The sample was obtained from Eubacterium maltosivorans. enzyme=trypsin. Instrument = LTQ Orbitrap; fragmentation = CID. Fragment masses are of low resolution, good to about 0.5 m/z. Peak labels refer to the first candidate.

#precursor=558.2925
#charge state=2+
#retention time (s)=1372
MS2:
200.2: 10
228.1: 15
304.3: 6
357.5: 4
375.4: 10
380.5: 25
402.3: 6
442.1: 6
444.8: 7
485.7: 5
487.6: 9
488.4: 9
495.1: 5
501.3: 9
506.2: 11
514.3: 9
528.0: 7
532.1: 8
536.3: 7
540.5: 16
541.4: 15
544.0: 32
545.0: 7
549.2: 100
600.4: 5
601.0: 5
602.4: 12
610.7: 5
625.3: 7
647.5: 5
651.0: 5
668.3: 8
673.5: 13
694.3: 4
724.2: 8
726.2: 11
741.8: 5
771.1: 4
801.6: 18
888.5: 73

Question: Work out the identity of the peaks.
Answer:
y2: 304.3
y3: 375.4
y5: 602.4
y6: 673.5
y7: 801.6
y8: 888.5
y8^2: 444.8
y9^2: 501.3
b2: 228.1
b5: 514.3
a2: 200.2
a6: 600.4
p-H2O^2: 549.2

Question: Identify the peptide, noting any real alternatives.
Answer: NLSQANLAER, firm, 99%

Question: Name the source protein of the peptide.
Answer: XRE family transcriptional regulator (CPZ25_005370, A0A4P9C5X8), residues 12 to 21.